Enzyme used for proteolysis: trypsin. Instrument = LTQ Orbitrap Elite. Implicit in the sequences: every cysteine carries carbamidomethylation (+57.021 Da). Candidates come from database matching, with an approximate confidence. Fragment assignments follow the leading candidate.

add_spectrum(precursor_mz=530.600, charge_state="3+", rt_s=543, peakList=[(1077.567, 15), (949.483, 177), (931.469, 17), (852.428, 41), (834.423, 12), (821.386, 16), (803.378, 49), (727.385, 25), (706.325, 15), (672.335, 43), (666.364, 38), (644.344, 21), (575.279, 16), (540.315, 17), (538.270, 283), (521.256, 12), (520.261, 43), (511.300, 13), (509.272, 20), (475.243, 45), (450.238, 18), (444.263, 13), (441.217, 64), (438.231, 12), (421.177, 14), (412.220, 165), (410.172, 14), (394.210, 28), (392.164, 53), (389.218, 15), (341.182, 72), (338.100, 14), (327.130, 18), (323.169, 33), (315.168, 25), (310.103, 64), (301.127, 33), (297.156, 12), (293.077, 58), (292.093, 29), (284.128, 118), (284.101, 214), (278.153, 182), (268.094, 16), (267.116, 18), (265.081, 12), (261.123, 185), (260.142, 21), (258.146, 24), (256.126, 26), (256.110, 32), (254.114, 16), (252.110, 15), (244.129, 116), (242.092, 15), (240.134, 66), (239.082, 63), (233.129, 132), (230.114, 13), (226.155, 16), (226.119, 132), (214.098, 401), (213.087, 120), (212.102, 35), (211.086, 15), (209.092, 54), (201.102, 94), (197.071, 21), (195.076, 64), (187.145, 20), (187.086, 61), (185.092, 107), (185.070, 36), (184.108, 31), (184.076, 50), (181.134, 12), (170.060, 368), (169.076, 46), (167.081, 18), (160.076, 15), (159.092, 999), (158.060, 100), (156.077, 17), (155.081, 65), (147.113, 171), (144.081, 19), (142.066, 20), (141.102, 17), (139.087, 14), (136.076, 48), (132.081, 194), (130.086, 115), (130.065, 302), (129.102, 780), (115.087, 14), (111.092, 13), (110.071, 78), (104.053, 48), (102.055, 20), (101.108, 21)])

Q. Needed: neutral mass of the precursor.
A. It comes to 1588.778 Da, via (m/z − 1.00728) × 3.

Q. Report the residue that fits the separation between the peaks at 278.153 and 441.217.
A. Observed difference: 163.064. Matching residue: tyrosine (Y). Residue mass: 163.063.

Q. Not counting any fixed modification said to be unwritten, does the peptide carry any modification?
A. Negative.

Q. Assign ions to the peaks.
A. 147.113 (y1), 278.153 (y2), 441.217 (y3), 538.270 (y4), 666.364 (y5), 852.428 (y7), 949.483 (y8), 475.243 (y8++), 1077.567 (y9), 301.127 (b2), 129.102 (y1-H2O), 130.086 (y1-NH3), 260.142 (y2-H2O), 261.123 (y2-NH3), 520.261 (y4-H2O), 834.423 (y7-H2O), 931.469 (y8-H2O), 284.101 (b2-NH3), 297.156 (internal GEK-H2O), 315.168 (internal GEK), 327.130 (internal NPD), 341.182 (internal PDK), 389.218 (internal KPY), 392.164 (internal PYM), 412.220 (internal KPGE), 438.231 (internal PDKP), 509.272 (internal PGEKP), 672.335 (internal PGEKPY), 101.108 (imm K), 102.055 (imm E), 104.053 (imm M), 136.076 (imm Y), 159.092 (imm W)

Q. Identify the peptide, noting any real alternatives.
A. WNPDKPGEKPYMK
Certainty: 0.99

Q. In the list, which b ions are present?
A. b2.

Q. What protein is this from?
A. Succinate dehydrogenase [ubiquinone] iron-sulfur subunit, mitochondrial (CSKR_107967, A0A8T1LZC8, Clonorchis sinensis), residues 37 to 49.